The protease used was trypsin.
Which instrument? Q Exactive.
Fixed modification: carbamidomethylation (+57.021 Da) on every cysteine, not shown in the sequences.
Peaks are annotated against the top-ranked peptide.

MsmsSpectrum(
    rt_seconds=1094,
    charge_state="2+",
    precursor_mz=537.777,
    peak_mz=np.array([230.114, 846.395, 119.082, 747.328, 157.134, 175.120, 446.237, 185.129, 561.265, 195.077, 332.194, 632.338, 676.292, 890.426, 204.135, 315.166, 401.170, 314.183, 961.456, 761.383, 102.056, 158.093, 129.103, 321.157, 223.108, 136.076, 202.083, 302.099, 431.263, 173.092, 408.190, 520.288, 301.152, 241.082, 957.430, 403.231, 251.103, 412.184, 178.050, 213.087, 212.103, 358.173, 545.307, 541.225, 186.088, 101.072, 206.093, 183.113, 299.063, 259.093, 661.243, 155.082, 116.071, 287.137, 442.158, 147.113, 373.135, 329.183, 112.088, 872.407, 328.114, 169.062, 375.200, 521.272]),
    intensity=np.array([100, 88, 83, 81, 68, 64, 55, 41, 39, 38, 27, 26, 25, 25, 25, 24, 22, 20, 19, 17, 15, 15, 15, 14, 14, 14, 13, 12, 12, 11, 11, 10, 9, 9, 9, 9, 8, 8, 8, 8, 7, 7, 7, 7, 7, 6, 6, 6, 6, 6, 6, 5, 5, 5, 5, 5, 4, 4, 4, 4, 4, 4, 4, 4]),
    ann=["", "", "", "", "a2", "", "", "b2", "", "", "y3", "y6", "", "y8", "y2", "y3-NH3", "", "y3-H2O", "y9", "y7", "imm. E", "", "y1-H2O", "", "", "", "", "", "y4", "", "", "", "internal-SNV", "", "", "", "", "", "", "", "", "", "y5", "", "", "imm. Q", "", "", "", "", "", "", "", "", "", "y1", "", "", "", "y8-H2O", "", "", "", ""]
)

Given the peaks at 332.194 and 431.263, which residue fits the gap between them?
Measured gap 99.069 versus residue mass 99.068: a match to valine (V).

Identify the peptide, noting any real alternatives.
* LAEESNVQGK | 99%
Probable co-eluting peptide: TQVADDAAER [z=2] - y1 (175.120) | b2 (230.114) | b3 (329.183) | y3 (375.200) | y4 (446.237) | y5 (561.265) | y6 (676.292) | y7 (747.328) | y8 (846.395)